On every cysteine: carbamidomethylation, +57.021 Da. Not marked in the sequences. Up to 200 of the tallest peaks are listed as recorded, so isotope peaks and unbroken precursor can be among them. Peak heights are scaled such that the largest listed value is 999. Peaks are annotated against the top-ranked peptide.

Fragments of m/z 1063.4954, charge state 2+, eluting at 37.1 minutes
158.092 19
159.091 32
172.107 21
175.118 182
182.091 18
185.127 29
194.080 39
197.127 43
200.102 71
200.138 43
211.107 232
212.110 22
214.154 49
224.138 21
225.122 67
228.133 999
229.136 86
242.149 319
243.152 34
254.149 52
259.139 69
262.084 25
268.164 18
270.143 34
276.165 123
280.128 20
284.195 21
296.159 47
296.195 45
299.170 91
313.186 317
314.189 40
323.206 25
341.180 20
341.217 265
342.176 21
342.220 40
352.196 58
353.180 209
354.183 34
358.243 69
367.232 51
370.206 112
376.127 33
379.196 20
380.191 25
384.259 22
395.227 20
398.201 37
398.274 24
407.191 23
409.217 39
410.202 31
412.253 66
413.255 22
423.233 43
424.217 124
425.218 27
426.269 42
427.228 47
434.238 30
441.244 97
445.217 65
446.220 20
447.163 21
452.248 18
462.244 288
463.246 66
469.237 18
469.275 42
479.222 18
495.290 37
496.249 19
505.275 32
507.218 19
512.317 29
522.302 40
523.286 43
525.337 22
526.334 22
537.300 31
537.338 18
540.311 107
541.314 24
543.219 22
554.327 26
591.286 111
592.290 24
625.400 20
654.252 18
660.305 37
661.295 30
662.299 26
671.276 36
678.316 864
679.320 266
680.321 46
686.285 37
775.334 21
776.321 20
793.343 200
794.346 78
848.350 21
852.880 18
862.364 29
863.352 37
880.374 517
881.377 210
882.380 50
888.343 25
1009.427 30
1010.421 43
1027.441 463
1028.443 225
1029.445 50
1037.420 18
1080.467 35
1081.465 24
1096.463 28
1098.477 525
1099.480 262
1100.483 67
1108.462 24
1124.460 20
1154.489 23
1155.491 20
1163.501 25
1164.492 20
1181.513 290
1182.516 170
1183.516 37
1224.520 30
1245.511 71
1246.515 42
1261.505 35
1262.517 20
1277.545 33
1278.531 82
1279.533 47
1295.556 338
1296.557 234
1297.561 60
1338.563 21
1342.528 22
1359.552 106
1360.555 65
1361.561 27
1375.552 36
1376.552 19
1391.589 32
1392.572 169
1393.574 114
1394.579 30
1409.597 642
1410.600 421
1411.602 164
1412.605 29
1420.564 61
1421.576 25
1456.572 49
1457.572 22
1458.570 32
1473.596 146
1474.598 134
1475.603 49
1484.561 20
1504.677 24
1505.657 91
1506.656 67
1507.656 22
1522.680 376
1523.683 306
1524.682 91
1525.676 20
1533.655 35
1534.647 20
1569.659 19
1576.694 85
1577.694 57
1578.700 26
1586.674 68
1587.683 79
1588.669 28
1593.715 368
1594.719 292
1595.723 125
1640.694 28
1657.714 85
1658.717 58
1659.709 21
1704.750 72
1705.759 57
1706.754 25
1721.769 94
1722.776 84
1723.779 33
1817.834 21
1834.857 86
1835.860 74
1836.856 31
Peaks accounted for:
* 175.12 = y1 +R
* 276.17 = y2 +T
* 462.24 = y3 +W
* 591.29 = y4 +E
* 678.32 = y5 +S
* 793.34 = y6 +D
* 880.37 = y7 +S
* 1027.44 = y8 +F
* 1098.48 = y9 +A
* 1245.51 = y10 +M[Oxidation]
* 1359.55 = y11 +N
* 1473.60 = y12 +N
* 1586.67 = y13 +L
* 1657.71 = y14 +A
* 228.13 = b2 +VQ
* 341.22 = b3 +L
* 469.28 = b4 +Q
* 540.31 = b5 +A
* 158.09 = y1-NH3
* 259.14 = y2-NH3
* 445.22 = y3-NH3
* 660.31 = y5-H2O
* 661.30 = y5-NH3
* 775.33 = y6-H2O
* 776.32 = y6-NH3
* 862.36 = y7-H2O
* 863.35 = y7-NH3
* 1009.43 = y8-H2O
* 1010.42 = y8-NH3
* 1080.47 = y9-H2O
* 1181.51 = y10-CH4SO
* 1295.56 = y11-CH4SO
* 1342.53 = y11-NH3
* 671.28 = y11-H2O++
* 1409.60 = y12-CH4SO
* 1456.57 = y12-NH3
* 1522.68 = y13-CH4SO
* 1569.66 = y13-NH3
* 1593.72 = y14-CH4SO
* 1640.69 = y14-NH3
* 1721.77 = y15-CH4SO
* 1834.86 = y16-CH4SO
* 211.11 = b2-NH3
* 323.21 = b3-H2O
* 452.25 = b4-NH3
* 522.30 = b5-H2O
* 523.29 = b5-NH3
* 200.14 = a2
* 512.32 = a5
* 172.11 = int(QA-CO)
* 185.13 = int(AL)
* 200.10 = int(QA)
* 214.15 = int(QL-CO)
* 242.15 = int(QL)
* 262.08 = int(NM[Oxidation])
* 299.17 = int(ALN)
* 313.19 = int(LQA)
* 342.18 = int(LNN)
* 370.21 = int(QLQ)
* 376.13 = int(NNM[Oxidation])
* 426.27 = int(LQAL)
* 427.23 = int(QALN)
* 441.24 = int(QLQA)
* 447.16 = int(NNM[Oxidation]A)
* 159.09 = immonium W
* 212.11 = b2-NH3 13C
* 229.14 = b2 13C
* 243.15 = int(QL) 13C
* 314.19 = int(LQA) 13C
* 342.22 = b3 13C
* 446.22 = y3-NH3 13C
* 463.25 = y3 13C
* 541.31 = b5 13C
* 592.29 = y4 13C
* 679.32 = y5 13C
* 680.32 = y5 13C2
* 794.35 = y6 13C
* 881.38 = y7 13C
* 882.38 = y7 13C2
* 1028.44 = y8 13C
* 1029.45 = y8 13C2
* 1081.47 = y9-H2O 13C
* 1099.48 = y9 13C
* 1100.48 = y9 13C2
* 1182.52 = y10-CH4SO 13C
* 1183.52 = y10-CH4SO 13C2
* 1246.52 = y10 13C
* 1296.56 = y11-CH4SO 13C
* 1297.56 = y11-CH4SO 13C2
* 1360.56 = y11 13C
* 1361.56 = y11 13C2
* 1410.60 = y12-CH4SO 13C
* 1411.60 = y12-CH4SO 13C2
* 1412.61 = y12-CH4SO 13C3
* 1457.57 = y12-NH3 13C
* 1458.57 = y12-NH3 13C2
* 1474.60 = y12 13C
* 1475.60 = y12 13C2
* 1523.68 = y13-CH4SO 13C
* 1524.68 = y13-CH4SO 13C2
* 1525.68 = y13-CH4SO 13C3
* 1587.68 = y13 13C
* 1594.72 = y14-CH4SO 13C
* 1595.72 = y14-CH4SO 13C2
* 1658.72 = y14 13C
* 1659.71 = y14 13C2
* 1722.78 = y15-CH4SO 13C
* 1723.78 = y15-CH4SO 13C2
* 1835.86 = y16-CH4SO 13C
* 1836.86 = y16-CH4SO 13C2
Candidate sequences:
#1 VQLQALNNM[Oxidation]AFSDSEWTR	0.99
PTMs: oxidation on M9; Precursor mass error: -6.4 ppm; Intensity explained: 80%; Taxon: Flavobacterium johnsoniae; Order taken from the database: V1-Q2

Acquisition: This sample is of Flavobacterium johnsoniae UW101 origin. Experimental condition: strain: UW101; material: soluble fraction; extract: SDS-PAGE gel bands, trypsin digest. Digestion protease: trypsin. Acquisition instrument: Orbitrap Fusion Lumos.